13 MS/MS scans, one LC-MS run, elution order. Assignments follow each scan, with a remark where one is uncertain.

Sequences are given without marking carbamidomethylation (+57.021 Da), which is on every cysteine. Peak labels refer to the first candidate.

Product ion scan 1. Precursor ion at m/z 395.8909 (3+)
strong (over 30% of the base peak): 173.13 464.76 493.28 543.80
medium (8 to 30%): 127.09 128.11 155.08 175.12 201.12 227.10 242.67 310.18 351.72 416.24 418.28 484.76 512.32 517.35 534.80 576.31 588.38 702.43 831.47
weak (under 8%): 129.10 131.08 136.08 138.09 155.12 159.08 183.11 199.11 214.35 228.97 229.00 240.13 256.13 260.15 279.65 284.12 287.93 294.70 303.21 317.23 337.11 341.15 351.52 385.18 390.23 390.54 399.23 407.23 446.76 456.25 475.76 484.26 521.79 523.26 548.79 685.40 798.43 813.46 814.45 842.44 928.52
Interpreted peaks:
175.12 y1
317.23 y2
418.28 y3
517.35 y4
588.38 y5
294.70 y5^2+
702.43 y6
351.72 y6^2+
831.47 y7
416.24 y7^2+
928.52 y8
464.76 y8^2+
310.18 y8^3+
493.28 y9^2+
543.80 y10^2+
201.12 b2
685.40 y6-17
813.46 y7-18
814.45 y7-17
407.23 y7-18^2+
456.25 y8-17^2+
484.26 y9-18^2+
484.76 y9-17^2+
534.80 y10-18^2+
183.11 b2-18
240.13 b3-18
173.13 a2
127.09 int. GP-28
131.08 int. TG-28
155.08 int. GP
159.08 int. TG
199.11 int. PE-28
227.10 int. PE
256.13 int. TGP
284.12 int. GPE
341.15 int. PEN
385.18 int. TGPE
Assignment: VTGPENAVTK(+14.02)R
Probability correct: 85%
Not ruled out: none in contention
Theoretical neutral mass: 1184.6513 Da
Bonds covered: 10 of 10
Neutral mass: 1184.651 Da

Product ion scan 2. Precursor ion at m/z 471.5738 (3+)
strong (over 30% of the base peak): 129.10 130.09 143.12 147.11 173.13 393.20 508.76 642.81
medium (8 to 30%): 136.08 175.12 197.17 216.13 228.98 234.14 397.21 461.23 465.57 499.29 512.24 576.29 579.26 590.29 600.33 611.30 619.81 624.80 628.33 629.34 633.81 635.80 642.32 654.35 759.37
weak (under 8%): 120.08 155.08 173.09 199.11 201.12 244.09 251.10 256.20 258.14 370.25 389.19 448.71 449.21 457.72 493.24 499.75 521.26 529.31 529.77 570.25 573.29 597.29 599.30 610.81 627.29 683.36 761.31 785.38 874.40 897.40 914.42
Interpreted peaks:
147.11 y1
234.14 y2
397.21 y3
199.11 y3^2+
512.24 y4
654.35 y5
785.38 y6
393.20 y6^2+
914.42 y7
457.72 y7^2+
579.26 y9^2+
635.80 y10^2+
256.20 b2
370.25 b3
499.29 b4
628.33 b5
759.37 b6
508.76 b8^2+
590.29 b9^2+
633.81 b10^2+
129.10 y1-18
130.09 y1-17
216.13 y2-18
897.40 y7-17
448.71 y7-18^2+
449.21 y7-17^2+
570.25 y9-18^2+
627.29 y10-17^2+
611.30 b5-17
499.75 b8-18^2+
624.80 b10-18^2+
600.33 a5
465.57 precursor-18^3+
244.09 int. NE
251.10 int. YS
258.14 int. K(+14.02)D
389.19 int. MK(+14.02)D
136.08 Imm-Y
Assignment: K(+14.02)LNEEMK(+14.02)DYSK
Probability correct: 85%
Not ruled out: none in contention
Theoretical neutral mass: 1411.7017 Da
Bonds covered: 10 of 10
Neutral mass: 1411.700 Da

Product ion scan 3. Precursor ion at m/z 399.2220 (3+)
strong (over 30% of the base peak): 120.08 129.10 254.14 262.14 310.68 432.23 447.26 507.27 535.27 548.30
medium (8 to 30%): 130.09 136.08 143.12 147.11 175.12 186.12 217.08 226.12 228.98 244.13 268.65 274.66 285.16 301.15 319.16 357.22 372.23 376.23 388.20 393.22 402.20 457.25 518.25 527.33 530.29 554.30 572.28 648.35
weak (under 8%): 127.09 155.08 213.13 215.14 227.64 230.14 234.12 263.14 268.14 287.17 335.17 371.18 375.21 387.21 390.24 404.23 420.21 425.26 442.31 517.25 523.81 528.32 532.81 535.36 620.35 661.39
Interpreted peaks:
147.11 y1
262.14 y2
390.24 y3
447.26 y4
548.30 y5
274.66 y5^2+
661.39 y6
532.81 y9^2+
388.20 b3
535.27 b4
268.14 b4^2+
648.35 b5
375.21 b6^2+
129.10 y1-18
130.09 y1-17
244.13 y2-18
372.23 y3-18
530.29 y5-18
523.81 y9-18^2+
371.18 b3-17
517.25 b4-18
518.25 b4-17
507.27 a4
393.22 precursor-18^3+
186.12 int. GK
215.14 int. LT
287.17 int. TGK
301.15 int. GKD
402.20 int. TGKD
404.23 int. K(+14.02)NF
120.08 Imm-F
Assignment: MK(+14.02)NFLTGKDK
Probability correct: 85%
Not ruled out: none in contention
Theoretical neutral mass: 1194.6431 Da
Bonds covered: 8 of 9
Neutral mass: 1194.644 Da

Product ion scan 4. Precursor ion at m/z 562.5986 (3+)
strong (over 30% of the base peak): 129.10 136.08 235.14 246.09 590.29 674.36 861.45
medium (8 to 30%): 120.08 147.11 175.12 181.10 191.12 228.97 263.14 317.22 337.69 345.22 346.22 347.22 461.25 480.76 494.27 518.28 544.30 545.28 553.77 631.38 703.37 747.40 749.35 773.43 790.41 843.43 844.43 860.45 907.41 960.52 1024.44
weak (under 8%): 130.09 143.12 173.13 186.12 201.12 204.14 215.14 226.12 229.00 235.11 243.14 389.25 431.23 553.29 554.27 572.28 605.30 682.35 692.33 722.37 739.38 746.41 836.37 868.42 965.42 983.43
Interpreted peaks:
175.12 y1
461.25 y4
590.29 y5
703.37 y6
790.41 y7
186.12 b2
605.30 b5
692.33 b6
749.35 b7
983.43 b9
572.28 y5-18
965.42 b9-18
120.08 Imm-F
Assignment: KGEFE(+14.02)SGM(+15.99)SLEGQTR
Probability correct: 40%
Not ruled out: KGE(+14.02)FESGM(+15.99)SLEGQTR (35%); K(+14.02)GEFESGM(+15.99)SLEGQTR (10%)
Neutral mass: 1684.774 Da

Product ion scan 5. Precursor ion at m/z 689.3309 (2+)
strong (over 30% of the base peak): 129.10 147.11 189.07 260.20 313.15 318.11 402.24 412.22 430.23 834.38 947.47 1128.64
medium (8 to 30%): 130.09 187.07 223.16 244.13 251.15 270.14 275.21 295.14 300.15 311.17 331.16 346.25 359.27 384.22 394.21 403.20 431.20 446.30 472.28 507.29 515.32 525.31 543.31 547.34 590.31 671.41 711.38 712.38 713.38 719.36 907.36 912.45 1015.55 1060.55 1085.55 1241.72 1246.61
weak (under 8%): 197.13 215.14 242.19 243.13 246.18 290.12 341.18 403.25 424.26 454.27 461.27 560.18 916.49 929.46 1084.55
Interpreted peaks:
147.11 y1
275.21 y2
346.25 y3
461.27 y4
590.31 y5
719.36 y6
834.38 y7
947.47 y8
1060.55 y9
1246.61 y11
189.07 b2
318.11 b3
431.20 b4
129.10 y1-18
130.09 y1-17
929.46 y8-18
290.12 a3
403.20 a4
300.15 int. GEI
Assignment: MGEIIN(+0.98)EEDAKK
Probability correct: 99%
Not ruled out: none in contention
Theoretical neutral mass: 1376.6493 Da
Bonds covered: 11 of 11
Neutral mass: 1376.647 Da

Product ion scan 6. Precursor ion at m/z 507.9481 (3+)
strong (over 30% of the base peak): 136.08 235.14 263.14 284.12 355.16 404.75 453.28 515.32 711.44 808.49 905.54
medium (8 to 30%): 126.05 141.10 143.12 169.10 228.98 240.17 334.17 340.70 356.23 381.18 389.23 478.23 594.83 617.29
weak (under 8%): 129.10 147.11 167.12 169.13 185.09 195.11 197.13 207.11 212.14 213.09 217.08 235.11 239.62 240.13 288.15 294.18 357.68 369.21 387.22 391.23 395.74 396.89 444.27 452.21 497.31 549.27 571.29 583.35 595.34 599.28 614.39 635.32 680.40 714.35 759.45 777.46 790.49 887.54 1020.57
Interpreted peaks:
147.11 y1
515.32 y4
614.39 y5
711.44 y6
356.23 y6^2+
808.49 y7
404.75 y7^2+
905.54 y8
453.28 y8^2+
1020.57 y9
594.83 y11^2+
396.89 y11^3+
263.14 b2
334.17 b3
617.29 b6
714.35 b7
129.10 y1-18
497.31 y4-18
395.74 y7-18^2+
887.54 y8-18
444.27 y8-18^2+
599.28 b6-18
235.14 a2
141.10 int. AP-28
167.12 int. PP-28
169.10 int. AP
169.13 int. PV-28
185.09 int. DP-28
195.11 int. PP
197.13 int. PV
213.09 int. DP
240.13 int. APA
240.17 int. PK(+14.02)
284.12 int. PAD
294.18 int. PPV
355.16 int. APAD
369.21 int. PK(+14.02)E
381.18 int. PADP
391.23 int. PPPV
478.23 int. PADPP
136.08 Imm-Y
Assignment: VYAPADPPPVPK(+14.02)EK
Probability correct: 65%
Not ruled out: VYAPADPPPVPKE(+14.02)K (20%)
Neutral mass: 1520.822 Da

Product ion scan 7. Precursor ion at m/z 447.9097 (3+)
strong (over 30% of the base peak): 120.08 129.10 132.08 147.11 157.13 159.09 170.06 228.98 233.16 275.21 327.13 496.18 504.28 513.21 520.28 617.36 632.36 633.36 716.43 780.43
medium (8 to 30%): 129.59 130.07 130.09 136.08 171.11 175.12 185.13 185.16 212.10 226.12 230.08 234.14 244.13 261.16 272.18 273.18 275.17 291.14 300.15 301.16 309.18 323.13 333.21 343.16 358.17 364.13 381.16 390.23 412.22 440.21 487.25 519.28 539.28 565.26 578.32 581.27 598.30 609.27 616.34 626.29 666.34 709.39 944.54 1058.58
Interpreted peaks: no assignments
Assignment: unknown
Neutral mass: 1340.707 Da

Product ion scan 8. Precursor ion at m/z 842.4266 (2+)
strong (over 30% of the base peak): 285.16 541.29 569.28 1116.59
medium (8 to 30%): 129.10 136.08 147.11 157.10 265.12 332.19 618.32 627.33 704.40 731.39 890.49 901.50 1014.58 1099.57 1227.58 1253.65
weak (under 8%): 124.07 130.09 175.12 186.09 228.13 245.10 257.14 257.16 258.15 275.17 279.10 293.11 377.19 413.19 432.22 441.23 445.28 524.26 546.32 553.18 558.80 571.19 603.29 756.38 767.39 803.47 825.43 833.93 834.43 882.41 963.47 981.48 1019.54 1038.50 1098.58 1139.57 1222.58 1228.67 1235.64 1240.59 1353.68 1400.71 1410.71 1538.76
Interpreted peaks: no assignments
Assignment: no reliable match
Neutral mass: 1682.839 Da

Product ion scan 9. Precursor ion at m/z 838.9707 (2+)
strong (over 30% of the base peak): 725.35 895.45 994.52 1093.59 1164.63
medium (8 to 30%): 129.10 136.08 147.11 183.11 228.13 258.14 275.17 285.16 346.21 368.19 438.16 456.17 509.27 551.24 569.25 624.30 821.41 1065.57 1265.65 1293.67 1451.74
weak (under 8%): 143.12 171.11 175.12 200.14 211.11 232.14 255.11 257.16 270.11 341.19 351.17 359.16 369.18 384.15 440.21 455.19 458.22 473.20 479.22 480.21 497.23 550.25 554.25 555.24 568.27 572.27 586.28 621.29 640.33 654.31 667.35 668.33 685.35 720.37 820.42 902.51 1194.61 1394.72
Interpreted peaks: no assignments
Assignment: no reliable match
Neutral mass: 1675.927 Da

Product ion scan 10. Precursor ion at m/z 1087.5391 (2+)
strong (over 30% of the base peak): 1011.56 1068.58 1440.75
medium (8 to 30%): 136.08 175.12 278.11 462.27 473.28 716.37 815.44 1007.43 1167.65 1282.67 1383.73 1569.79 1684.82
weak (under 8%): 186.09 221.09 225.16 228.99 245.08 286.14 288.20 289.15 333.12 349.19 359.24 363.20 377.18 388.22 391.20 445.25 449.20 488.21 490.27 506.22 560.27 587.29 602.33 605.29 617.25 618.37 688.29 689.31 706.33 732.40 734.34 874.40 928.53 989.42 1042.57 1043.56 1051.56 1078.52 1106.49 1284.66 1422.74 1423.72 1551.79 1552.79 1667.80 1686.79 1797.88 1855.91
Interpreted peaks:
618.37 y6
732.40 y7
928.53 y9
1042.57 y10
186.09 b2
333.12 b3
1423.72 y14-18
1078.52 precursor-18^2+
Assignment: GQM(+15.99)LTADDNGINPVNGPFGIK
Probability correct: 60%
Not ruled out: none in contention
Neutral mass: 2173.064 Da

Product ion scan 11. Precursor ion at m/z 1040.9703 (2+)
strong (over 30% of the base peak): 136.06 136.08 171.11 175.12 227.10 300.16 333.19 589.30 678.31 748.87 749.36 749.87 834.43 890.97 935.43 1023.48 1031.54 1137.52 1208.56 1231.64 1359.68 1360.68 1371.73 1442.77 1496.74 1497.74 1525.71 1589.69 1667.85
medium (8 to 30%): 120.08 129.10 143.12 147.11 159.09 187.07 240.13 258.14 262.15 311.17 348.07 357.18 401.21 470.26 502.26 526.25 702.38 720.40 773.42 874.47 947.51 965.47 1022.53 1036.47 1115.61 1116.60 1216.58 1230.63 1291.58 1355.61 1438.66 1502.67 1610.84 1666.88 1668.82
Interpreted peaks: no assignments
Assignment: none found
Neutral mass: 2079.926 Da

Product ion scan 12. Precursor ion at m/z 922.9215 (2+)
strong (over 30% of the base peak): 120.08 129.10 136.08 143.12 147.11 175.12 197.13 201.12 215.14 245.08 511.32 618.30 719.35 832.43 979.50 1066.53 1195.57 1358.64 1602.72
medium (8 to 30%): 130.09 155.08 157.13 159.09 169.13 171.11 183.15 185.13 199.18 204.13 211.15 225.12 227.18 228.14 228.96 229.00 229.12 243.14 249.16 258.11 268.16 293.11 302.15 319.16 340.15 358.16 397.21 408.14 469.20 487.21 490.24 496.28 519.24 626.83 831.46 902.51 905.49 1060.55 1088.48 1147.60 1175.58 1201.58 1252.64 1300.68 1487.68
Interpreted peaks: no assignments
Assignment: not identified
Neutral mass: 1843.828 Da

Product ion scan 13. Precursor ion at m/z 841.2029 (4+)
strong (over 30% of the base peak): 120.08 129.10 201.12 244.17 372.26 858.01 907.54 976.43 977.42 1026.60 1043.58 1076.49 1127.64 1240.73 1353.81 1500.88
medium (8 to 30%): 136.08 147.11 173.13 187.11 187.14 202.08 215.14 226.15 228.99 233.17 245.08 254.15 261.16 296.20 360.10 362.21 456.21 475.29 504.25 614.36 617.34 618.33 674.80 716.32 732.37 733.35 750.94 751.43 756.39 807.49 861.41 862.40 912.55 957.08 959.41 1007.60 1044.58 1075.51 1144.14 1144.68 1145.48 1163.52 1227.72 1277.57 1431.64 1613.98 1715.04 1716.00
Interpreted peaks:
147.11 y1
244.17 y2
372.26 y3
912.55 y8
1026.60 y9
1127.64 y10
1240.73 y11
1353.81 y12
1500.88 y13
750.94 y13^2+
1613.98 y14
807.49 y14^2+
858.01 y15^2+
907.54 y16^2+
957.08 y17^2+
1007.60 y18^2+
1144.14 y21^2+
504.25 b4
617.34 b5
732.37 b6
861.41 b7
976.43 b8
1075.51 b9
1277.57 b11
674.80 b12^2+
129.10 y1-18
226.15 y2-18
959.41 b8-17
1431.64 b13-18
716.32 b13-18^2+
173.13 int. TV-28
187.11 int. VS
187.14 int. TL-28
201.12 int. TV
215.14 int. TL
233.17 int. FL-28
245.08 int. DE
261.16 int. FL
360.10 int. DEN(+0.98)
362.21 int. TLF
475.29 int. TLFL
120.08 Imm-F
Assignment: KNNFLDEN(+0.98)VSDATVVTLFLLTNANELLKPK
Probability correct: 85%
Not ruled out: KNN(+0.98)FLDENVSDATVVTLFLLTNANELLKPK (5%)
Theoretical neutral mass: 3360.7817 Da
Bonds covered: 21 of 29
Neutral mass: 3360.782 Da

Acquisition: Conditions of this sample: organism: Metallosphaera javensis; material: whole cells; treatment: none (host monoculture). Proteolytic enzyme: trypsin. MS/MS on Orbitrap Exploris 480, fragmentation by HCD.